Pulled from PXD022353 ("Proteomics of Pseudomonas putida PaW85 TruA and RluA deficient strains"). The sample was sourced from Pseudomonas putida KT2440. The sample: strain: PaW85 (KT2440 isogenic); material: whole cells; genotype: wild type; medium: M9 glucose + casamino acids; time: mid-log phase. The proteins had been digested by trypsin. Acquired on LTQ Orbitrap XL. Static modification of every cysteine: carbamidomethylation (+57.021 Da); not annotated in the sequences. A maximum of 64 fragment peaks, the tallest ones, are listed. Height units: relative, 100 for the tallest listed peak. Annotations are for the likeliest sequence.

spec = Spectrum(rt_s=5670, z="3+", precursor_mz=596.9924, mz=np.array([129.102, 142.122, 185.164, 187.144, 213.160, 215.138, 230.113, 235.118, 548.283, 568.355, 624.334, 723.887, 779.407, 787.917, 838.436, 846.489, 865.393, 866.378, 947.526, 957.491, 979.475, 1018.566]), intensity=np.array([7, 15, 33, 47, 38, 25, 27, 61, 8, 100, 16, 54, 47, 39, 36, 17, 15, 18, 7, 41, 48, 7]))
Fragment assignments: 846.489 -> y7, 947.526 -> y8, 1018.566 -> y9, 624.334 -> y11++, 723.887 -> y13++, 787.917 -> y14++, 838.436 -> y15++, 215.138 -> b2, 129.102 -> y1-H2O, 779.407 -> y14-NH3++, 187.144 -> a2, 230.113 -> int. TQ
Proposed peptide: ITQAQTQATGPLRFEK, probable
PTMs: none
Molecular formula: C78H129N23O25
Monoisotopic mass: 1787.9530 Da
Precursor error: +1.3 ppm
Bond coverage: 7 of 15
From protein: Lipoprotein (PP_0512, Q88QI1)
Organism: Pseudomonas putida
Observed mass: 1787.955 Da
Residues whose order the peaks leave open: A4-Q5, T6-Q7, G10-K16